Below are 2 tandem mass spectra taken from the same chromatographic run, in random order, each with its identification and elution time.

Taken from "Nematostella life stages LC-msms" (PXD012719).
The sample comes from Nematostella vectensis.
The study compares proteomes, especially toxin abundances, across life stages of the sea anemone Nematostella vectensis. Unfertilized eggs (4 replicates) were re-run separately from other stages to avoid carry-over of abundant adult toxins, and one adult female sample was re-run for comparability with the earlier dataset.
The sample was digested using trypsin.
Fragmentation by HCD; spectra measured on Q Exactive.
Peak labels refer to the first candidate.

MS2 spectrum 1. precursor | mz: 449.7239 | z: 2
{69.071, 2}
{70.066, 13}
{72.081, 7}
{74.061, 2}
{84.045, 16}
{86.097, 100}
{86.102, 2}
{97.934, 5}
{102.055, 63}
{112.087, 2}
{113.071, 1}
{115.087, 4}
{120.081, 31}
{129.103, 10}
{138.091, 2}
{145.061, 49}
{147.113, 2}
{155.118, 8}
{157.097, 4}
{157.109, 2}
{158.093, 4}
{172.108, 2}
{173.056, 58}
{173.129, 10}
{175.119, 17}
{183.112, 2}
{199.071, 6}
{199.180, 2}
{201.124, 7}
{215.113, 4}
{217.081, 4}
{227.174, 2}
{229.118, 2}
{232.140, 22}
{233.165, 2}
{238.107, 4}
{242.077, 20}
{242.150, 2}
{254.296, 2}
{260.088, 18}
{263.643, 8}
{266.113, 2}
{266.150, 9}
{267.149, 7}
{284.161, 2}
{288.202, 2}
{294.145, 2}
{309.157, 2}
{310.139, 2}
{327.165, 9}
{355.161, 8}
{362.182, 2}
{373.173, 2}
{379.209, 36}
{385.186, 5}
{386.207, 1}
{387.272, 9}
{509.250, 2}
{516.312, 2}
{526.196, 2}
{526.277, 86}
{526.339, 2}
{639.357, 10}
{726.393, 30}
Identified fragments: 175.12 y1 +R | 232.14 y2 +G | 379.21 y3 +F | 526.28 y4 +F | 263.64 y4²⁺ | 639.36 y5 +I | 726.39 y6 +S | 173.06 b1 +(carb)-E | 260.09 b2 +S | 373.17 b3 +I | 157.11 y1-H2O | 158.09 y1-NH3 | 215.11 y2-NH3 | 362.18 y3-NH3 | 509.25 y4-NH3 | 242.08 b2-H2O | 355.16 b3-H2O | 145.06 a1 | 173.13 internal SI-CO | 183.11 internal SI-H2O | 201.12 internal SI | 84.05 Imm-E-H2O | 86.10 Imm-L/I | 102.06 Imm-E | 112.09 Imm-R-NH3 | 120.08 Imm-F
Possible peptides: {"(carb)-ESIFFGR": 0.90}
Recorded at 110.0 min

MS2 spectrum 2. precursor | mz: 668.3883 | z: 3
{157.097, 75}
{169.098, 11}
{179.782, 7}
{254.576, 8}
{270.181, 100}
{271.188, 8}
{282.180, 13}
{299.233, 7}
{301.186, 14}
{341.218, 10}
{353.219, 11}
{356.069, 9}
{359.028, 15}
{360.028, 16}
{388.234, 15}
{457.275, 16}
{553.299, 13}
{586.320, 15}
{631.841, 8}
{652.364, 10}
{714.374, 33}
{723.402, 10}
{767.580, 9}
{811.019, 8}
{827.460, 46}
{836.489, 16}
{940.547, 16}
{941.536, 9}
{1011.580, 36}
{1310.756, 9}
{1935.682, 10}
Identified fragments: 301.19 y3 +GPK | 457.28 y5 +GV | 586.32 y6 +E | 714.37 y7 +Q | 827.46 y8 +L | 940.55 y9 +L | 1011.58 y10 +A | 157.10 b1 +(carb)-I | 270.18 b2 +L | 341.22 b3 +A | 169.10 internal AP | 282.18 internal LAP | 353.22 internal LAPA | 553.30 internal PALAEA
Possible peptides: {"(carb)-ILAPALAEAVALLQEGVGPK": 0.85}
Recorded at 181.6 min